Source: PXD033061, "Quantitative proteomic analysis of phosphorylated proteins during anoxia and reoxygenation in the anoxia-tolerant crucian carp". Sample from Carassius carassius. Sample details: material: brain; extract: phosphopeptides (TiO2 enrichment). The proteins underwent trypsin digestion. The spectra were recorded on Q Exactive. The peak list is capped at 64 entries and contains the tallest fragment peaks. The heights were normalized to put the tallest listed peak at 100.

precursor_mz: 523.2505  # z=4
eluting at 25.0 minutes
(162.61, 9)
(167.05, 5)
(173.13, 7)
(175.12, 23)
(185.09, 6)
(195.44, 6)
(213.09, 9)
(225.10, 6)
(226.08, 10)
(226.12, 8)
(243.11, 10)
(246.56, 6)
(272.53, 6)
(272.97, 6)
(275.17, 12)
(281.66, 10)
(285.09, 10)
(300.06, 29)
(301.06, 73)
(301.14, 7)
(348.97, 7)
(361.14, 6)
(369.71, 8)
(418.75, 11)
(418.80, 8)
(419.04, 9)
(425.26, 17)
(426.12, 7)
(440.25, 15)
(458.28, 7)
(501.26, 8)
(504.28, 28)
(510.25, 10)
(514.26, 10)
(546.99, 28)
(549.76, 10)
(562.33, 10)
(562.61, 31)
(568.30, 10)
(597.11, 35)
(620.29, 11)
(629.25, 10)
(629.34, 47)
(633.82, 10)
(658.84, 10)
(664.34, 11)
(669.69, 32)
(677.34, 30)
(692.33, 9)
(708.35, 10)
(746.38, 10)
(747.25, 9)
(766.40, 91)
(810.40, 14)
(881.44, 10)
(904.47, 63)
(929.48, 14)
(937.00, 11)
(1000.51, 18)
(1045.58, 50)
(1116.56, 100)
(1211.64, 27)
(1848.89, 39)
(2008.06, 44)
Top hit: NQYGSSHSLPDVQDHHIR
Estimated confidence: near certain, 99%
Other contenders: none found
Modified residues: none
Elemental formula: C88H132N30O30
Monoisotopic mass: 2088.9726 Da
Mass error: +0.2 ppm
Bond coverage: 10 of 17
Measured neutral mass: 2088.973 Da
Order not fixed by the main ion series: N1-Q2, Y3-S5, S6-H7, S8-L9, V12-Q13, H16-I17
Fragment annotation: 175.12 [y1]; 225.10 [b2-H2O]; 226.08 [b2-NH3]; 243.11 [b2]; 281.66 [y4^2+]; 425.26 [y3]; 510.25 [y8^2+]; 514.26 [y13^3+]; 562.33 [y4]; 658.84 [y11^2+]; 677.34 [y5]; 904.47 [y7]; 1116.56 [y9]; 1211.64 [y10-H2O]